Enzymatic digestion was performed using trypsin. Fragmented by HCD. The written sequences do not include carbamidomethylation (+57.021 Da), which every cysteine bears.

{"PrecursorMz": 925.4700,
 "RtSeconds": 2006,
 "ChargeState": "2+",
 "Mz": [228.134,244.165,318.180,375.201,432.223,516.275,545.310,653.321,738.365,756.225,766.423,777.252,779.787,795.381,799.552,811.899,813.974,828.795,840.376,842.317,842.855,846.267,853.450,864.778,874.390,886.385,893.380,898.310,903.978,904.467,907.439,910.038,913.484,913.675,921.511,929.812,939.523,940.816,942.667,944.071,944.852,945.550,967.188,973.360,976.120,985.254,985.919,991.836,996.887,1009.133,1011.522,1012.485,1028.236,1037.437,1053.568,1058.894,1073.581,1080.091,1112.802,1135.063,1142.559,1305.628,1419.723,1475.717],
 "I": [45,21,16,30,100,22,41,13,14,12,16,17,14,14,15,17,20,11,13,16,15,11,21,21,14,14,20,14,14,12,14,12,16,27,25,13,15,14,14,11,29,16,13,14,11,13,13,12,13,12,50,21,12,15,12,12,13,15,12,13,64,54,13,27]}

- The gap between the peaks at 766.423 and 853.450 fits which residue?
  Gap of 87.027 observed, consistent with residue mass 87.032 for serine (S).

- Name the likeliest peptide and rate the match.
  (carb)-ALFGLYMSASHIASNPK (almost certain)

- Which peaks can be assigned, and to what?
  b4 at 432.223, y11 at 1142.559, y12 at 1305.628, y10 at 1011.522, b2 at 228.134, b5 at 545.310, b3 at 375.201, y14 at 1475.717, y5 at 516.275, y2 at 244.165, y8 at 853.450, y15 2+ at 811.899, internal-LFG at 318.180, y7 at 766.423, b15-NH3 2+ at 795.381, y14 2+ at 738.365, y12 2+ at 653.321

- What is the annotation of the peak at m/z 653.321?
  That's y12 2+ at m/z 653.321, in other words the last 12 residues (YMSASHIASNPK), charge 2+.